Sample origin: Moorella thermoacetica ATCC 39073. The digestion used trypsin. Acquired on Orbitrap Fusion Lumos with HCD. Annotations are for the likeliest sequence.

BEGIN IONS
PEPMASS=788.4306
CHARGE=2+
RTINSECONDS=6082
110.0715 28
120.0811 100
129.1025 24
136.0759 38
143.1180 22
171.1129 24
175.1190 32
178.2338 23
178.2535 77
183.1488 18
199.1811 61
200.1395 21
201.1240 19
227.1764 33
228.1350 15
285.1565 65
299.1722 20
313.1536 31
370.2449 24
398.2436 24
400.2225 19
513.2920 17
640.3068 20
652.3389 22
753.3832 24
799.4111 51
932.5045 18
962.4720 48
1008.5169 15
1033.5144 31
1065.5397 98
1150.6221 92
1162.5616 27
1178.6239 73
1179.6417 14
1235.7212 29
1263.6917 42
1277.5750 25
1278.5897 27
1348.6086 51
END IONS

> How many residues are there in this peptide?
It contains 14 residues.

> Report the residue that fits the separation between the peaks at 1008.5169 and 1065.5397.
The residue mass of glycine (G) is 57.0215, which matches the gap of 57.0228.

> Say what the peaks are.
- 313.15: y2
- 1008.52: y8
- 1065.54: y9
- 1178.62: y10
- 171.11: b2
- 285.16: b3
- 398.24: b4
- 1150.62: b11
- 143.12: a2
- 370.24: a4
- 199.18: int. LI-CO
- 200.14: int. NL-CO
- 227.18: int. LI
- 228.14: int. NL
- 299.17: int. ANL
- 120.08: F immonium

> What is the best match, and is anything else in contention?
VANLIGARPEEIFF
Estimated probability: 99%

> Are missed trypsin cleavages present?
Zero.